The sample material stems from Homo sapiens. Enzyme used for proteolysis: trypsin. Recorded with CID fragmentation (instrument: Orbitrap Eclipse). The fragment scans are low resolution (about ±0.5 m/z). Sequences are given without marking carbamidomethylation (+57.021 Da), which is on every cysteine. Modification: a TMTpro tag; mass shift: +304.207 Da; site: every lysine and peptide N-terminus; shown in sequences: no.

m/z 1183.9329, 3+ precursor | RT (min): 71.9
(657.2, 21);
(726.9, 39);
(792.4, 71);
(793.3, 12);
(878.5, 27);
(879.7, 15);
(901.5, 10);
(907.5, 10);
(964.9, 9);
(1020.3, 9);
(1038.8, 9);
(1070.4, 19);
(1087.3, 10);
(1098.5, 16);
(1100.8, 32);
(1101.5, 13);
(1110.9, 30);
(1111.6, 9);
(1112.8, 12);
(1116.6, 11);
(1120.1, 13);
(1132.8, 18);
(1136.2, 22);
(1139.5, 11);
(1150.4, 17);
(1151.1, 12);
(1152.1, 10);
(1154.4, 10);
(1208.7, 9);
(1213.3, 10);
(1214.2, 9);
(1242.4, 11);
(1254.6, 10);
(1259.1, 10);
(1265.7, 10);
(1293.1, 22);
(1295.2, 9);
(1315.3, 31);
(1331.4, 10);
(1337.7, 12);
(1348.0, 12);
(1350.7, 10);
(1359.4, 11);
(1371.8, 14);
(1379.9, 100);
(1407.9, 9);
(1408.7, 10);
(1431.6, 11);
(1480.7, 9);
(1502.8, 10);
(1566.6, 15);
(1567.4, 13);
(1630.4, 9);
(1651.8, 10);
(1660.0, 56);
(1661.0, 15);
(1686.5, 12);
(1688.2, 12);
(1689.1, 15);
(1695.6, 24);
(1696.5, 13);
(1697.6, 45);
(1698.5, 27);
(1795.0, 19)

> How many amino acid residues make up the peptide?
Residues: 30.

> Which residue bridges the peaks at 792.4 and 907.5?
gap=115.1; residue=aspartate (D); residue mass=115.0

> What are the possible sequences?
LGAGALNAGSYASLEDTSDKLDGTASEDGR
ID confidence: 0.99

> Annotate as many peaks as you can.
- 726.9: y11++
- 792.4: y8
- 793.3: y8 M+1
- 901.5: b7
- 907.5: y9
- 1100.8: y18++
- 1116.6: b10
- 1136.2: y19++
- 1265.7: b20++
- 1350.7: b12
- 1379.9: b22++
- 1408.7: b23++
- 1502.8: y27++
- 1566.6: y29++
- 1660.0: b28++
- 1688.2: b29++
- 1795.0: b16

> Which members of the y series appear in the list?
y8, y9, y11, y18, y19, y27 and y29.

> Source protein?
CLIP-associating protein 2 (CLASP2, O75122), residues 395 to 424.